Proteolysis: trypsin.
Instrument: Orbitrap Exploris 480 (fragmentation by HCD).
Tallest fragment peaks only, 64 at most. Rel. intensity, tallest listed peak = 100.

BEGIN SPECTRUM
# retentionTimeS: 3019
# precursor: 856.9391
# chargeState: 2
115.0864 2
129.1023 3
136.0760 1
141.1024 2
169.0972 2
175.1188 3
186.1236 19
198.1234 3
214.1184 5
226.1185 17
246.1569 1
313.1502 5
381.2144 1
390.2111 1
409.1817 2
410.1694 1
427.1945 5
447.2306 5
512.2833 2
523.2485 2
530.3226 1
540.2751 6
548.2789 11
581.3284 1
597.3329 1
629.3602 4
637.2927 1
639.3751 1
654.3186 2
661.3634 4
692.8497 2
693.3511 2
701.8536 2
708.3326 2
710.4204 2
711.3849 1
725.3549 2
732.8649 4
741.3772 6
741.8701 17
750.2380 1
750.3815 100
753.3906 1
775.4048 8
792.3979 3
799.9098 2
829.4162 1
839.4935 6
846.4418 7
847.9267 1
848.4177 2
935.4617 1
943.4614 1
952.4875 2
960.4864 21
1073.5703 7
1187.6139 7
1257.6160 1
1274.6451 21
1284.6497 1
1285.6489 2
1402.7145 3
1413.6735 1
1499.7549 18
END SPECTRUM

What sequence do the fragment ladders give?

Precursor at m/z 856.9391 and 2+, hence neutral mass 1711.864 Da.

Starting from water plus a proton (19.018), the y series reads from the C-terminus:
y1 175.1188: +156.1010 = R
y2 246.1569: +71.0381 = A
y4 390.2111: +144.0542 = a gap, perhaps G + S
y5 447.2306: +57.0195 = G
y6 548.2789: +101.0483 = T
y7 661.3634: +113.0845 = L/I
y8 775.4048: +114.0414 = N
y9 846.4418: +71.0370 = A
y10 960.4864: +114.0446 = N
y11 1073.5703: +113.0839 = L/I
y12 1187.6139: +114.0436 = N
y13 1274.6451: +87.0312 = S
y14 1402.7145: +128.0694 = Q
y15 1499.7549: +97.0404 = P
Difference between MH+ and the last y ion: 213.12 = a gap, perhaps G + R, or N + V

For the b series, read from the N-terminus and start from a proton (1.007):
b2 214.1184: +213.1111 = a gap, perhaps G + R, or N + V
b? 753.3906: +539.2722 = a stretch that the mass alone does not identify

What the steps support is [213.1111]PQSNLNANLTG[144.0542]AR; they leave the rest open. Leu and Ile weigh the same, so both are written L.

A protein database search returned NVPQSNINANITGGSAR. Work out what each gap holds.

213.1111 Da is NV, whose residues add up to 213.111.
144.0542 Da is GS, whose residues add up to 144.053.
Its calculated mass is 1711.860 Da, and the precursor gives 1711.864.

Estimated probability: 99%
Peaks accounted for:
m/z 175.1188: y1
m/z 186.1236: a2
m/z 198.1234: internal PQ-CO
m/z 214.1184: b2
m/z 226.1185: internal PQ
m/z 246.1569: y2
m/z 313.1502: internal PQS
m/z 390.2111: y4
m/z 427.1945: internal PQSN
m/z 447.2306: y5
m/z 540.2751: internal PQSNI
m/z 548.2789: y6
m/z 654.3186: internal PQSNIN
m/z 661.3634: y7
m/z 692.8497: y14-H2O^2+
m/z 693.3511: y14-H2O^2+ isotope
m/z 701.8536: y14^2+
m/z 741.3772: y15-H2O^2+
m/z 741.8701: y15-NH3^2+
m/z 750.3815: y15^2+
m/z 753.3906: b7
m/z 775.4048: y8
m/z 799.9098: y16^2+
m/z 829.4162: y9-NH3
m/z 846.4418: y9
m/z 847.9267: precursor-H2O^2+
m/z 848.4177: precursor-NH3^2+
m/z 943.4614: y10-NH3
m/z 960.4864: y10
m/z 1073.5703: y11
m/z 1187.6139: y12
m/z 1257.6160: y13-NH3
m/z 1274.6451: y13
m/z 1402.7145: y14
m/z 1499.7549: y15